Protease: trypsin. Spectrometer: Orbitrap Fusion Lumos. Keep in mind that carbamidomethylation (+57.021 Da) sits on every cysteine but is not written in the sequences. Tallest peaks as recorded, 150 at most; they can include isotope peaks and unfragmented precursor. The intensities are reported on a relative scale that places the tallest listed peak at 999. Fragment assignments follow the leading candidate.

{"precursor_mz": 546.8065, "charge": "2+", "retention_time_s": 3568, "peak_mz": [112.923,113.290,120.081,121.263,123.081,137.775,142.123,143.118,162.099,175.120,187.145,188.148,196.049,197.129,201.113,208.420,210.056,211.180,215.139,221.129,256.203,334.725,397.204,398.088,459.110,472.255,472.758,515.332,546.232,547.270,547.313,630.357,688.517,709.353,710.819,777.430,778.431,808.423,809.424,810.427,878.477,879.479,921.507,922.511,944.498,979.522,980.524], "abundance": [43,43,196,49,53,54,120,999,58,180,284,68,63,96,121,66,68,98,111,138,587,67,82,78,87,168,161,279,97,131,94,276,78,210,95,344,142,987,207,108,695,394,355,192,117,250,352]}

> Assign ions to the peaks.
y1 +R 175.120 | y4 +NLI 515.332 | y5 +D 630.357 | y6 +F 777.430 | y7 +T 878.477 | y8 +T 979.522 | b2 +IT 215.139 | b2-H2O 197.129 | a2 187.145 | immonium F 120.081 | a2 iso1 188.148 | y6 iso1 778.431 | y7 iso1 879.479

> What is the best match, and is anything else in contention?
{"ITTFDNLIR": "very strong, 99%"}

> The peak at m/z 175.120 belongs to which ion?
Peak at m/z 175.120, assigned y1: the last residue (R), charge 1+.

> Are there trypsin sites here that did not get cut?
Count: 0.

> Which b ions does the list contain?
b2.

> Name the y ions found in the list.
y1, y4, y5, y6, y7 and y8.